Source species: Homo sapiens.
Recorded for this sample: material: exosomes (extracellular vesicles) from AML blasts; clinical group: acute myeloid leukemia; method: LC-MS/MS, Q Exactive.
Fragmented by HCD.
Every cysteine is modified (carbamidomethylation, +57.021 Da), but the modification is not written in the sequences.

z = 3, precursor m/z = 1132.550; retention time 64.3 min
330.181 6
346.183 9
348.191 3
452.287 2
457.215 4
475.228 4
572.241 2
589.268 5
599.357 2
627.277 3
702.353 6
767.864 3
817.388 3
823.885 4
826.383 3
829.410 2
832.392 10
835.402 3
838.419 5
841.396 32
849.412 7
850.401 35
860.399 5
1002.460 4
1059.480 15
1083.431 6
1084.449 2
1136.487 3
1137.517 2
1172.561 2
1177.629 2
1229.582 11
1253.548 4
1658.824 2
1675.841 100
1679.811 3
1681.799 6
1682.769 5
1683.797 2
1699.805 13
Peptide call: ENCNYAVELGKNQAKFSLVGIGGQDLNEGNR picked at isotope +1
Reliability: 35%
Close rivals: EN[Deamidated]CNYAVELGKNQAKFSLVGIGGQDLNEGNR (15%); ENCNYAVELGKN[Deamidated]QAKFSLVGIGGQDLNEGNR (15%); ENCN[Deamidated]YAVELGKNQAKFSLVGIGGQDLNEGNR (15%)
Labelled peaks for the leading candidate: 330.18 = internal FSL-H2O; 346.18 = y3; 348.19 = internal FSL; 457.22 = y4-H2O; 475.23 = y4; 572.24 = y5-NH3; 589.27 = y5; 702.35 = y6; 817.39 = y7; 829.41 = y16-H2O 2+; 838.42 = y16 2+; 860.40 = b15 2+; 1002.46 = y9; 1059.48 = y10; 1172.56 = y11; 1229.58 = y12; 1658.82 = y16-NH3; 1675.84 = y16